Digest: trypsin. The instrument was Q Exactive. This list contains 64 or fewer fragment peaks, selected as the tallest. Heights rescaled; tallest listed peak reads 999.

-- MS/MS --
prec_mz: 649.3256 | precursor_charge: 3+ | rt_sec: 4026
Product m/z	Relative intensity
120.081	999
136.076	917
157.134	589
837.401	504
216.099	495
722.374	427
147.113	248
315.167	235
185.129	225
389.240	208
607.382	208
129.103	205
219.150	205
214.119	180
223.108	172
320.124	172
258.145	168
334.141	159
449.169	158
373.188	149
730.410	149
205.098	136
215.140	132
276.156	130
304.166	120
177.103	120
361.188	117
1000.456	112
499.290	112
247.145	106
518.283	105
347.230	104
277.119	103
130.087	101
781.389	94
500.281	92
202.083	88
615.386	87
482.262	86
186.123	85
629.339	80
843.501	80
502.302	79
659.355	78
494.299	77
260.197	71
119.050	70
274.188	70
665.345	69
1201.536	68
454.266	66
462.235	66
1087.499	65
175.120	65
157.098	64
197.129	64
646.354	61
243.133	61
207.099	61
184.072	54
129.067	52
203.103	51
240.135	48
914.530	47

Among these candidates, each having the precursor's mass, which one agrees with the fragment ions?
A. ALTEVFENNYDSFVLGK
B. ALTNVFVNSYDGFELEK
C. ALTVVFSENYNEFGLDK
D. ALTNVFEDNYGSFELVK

B - ALTNVFVNSYDGFELEK. Count the b and y ions that match: 2 for A, 12 for B, 2 for C and 4 for D.

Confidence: 99%
Assignments: [(147.113, "y1 +K"), (276.156, "y2 +E"), (389.240, "y3 +L"), (518.283, "y4 +E"), (722.374, "y6 +GF"), (837.401, "y7 +D"), (1000.456, "y8 +Y"), (1087.499, "y9 +S"), (1201.536, "y10 +N"), (185.129, "b2 +AL"), (499.290, "b5 +TNV"), (646.354, "b6 +F"), (129.103, "y1-H2O"), (130.087, "y1-NH3"), (258.145, "y2-H2O"), (482.262, "b5-NH3"), (157.134, "a2"), (177.103, "internal GF-CO"), (184.072, "internal NS-H2O"), (186.123, "internal NV-CO"), (197.129, "internal LT-H2O"), (202.083, "internal NS"), (205.098, "internal GF"), (214.119, "internal NV"), (215.140, "internal LT"), (216.099, "internal TN"), (219.150, "internal VF-CO"), (243.133, "internal EL"), (247.145, "internal VF"), (277.119, "internal FE"), (315.167, "internal TNV"), (320.124, "internal DGF"), (334.141, "internal GFE"), (361.188, "internal NVF"), (449.169, "internal DGFE"), (462.235, "internal TNVF"), (120.081, "imm(F)"), (136.076, "imm(Y)")]